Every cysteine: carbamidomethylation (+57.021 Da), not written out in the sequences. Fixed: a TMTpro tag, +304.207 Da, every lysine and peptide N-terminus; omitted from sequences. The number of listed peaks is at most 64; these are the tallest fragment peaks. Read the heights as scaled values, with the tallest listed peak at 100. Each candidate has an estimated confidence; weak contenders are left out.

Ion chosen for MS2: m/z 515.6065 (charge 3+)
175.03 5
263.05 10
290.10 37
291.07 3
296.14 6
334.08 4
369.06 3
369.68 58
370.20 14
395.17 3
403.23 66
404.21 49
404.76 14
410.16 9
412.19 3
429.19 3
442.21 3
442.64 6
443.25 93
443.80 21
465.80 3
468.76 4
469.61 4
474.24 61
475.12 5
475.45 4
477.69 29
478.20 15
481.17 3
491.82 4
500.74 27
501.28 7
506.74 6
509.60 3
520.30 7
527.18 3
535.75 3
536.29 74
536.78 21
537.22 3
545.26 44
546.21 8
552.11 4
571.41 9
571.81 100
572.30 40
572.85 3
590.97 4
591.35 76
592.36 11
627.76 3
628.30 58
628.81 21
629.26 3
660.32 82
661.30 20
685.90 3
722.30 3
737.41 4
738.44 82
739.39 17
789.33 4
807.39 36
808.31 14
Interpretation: SGAAFFDAALDR, 0.99
Elemental formula: C63[13C]7H106N16[15N]2O21
Error: +1.4 ppm
Intensity explained: 71%
Protein's organism: Streptomyces formicae
Residues the ladder does not order: S1-A3
Peaks accounted for: y1 (175.03); y2 (290.10); y3 (403.23); b6(2+) (443.25); y4 (474.24); y4 isotope (475.12); y8(2+) (477.69); b7(2+) (500.74); b3 (520.30); b8(2+) (536.29); y5 (545.26); y5 isotope (546.21); b9(2+) (571.81); b4 (591.35); b4 isotope (592.36); b10(2+) (628.30); y6 (660.32); y6 isotope (661.30); b11(2+) (685.90); b5 (738.44); b5 isotope (739.39); y7 (807.39); y7 isotope (808.31)

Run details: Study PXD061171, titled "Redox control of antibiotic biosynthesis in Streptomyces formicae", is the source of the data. Taxonomy: Streptomyces formicae. Recorded for this sample: material: whole-cell biomass; medium: SFM agar; time: 5 days growth. Digest: trypsin. Peptides were fragmented with CID and the spectra were recorded on Orbitrap Eclipse. Fragment m/z values are accurate only to about 0.5.